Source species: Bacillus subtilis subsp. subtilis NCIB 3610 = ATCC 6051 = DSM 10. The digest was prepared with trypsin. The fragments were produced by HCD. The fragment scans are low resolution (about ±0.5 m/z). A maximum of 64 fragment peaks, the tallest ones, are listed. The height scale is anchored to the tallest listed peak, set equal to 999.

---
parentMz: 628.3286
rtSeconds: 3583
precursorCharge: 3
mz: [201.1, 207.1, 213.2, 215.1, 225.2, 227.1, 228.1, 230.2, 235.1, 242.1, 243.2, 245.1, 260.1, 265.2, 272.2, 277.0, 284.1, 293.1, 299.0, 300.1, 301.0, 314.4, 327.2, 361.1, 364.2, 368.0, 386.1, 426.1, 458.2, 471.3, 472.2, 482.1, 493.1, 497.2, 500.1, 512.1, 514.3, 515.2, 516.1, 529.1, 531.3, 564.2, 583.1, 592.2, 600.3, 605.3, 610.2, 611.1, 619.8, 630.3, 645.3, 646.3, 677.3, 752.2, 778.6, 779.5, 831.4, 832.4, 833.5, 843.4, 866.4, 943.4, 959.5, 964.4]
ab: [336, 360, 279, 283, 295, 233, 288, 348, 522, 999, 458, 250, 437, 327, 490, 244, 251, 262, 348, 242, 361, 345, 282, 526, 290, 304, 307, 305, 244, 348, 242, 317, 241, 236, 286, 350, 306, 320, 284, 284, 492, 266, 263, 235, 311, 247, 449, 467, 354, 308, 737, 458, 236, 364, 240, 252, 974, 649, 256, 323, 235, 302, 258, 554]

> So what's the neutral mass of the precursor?
M = (m/z − 1.00728) × 3 = 1881.964 Da.

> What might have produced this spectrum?
LQFSFEATQWNGLTIK (very high)

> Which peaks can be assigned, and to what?
* 242.1 = b2 or y2-H2O
* 831.4 = y7
* 645.3 = y6
* 832.4 = y7 isotope
* 361.1 = y3 or a3
* 531.3 = y5
* 260.1 = y2
* 752.2 = b6
* 619.8 = b10++
* 959.5 = y8
* 605.3 = b5-H2O
* 458.2 = b4-H2O
* 677.3 = b11++

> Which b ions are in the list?
b6, b10 and b11.

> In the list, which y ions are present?
y2, y5, y6, y7 and y8.

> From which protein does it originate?
Major biofilm matrix component (tasA, P54507), residues 224 to 239.

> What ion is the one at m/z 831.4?
m/z 831.4 is labelled y7, which refers to the last 7 residues (WNGLTIK), charge 1+.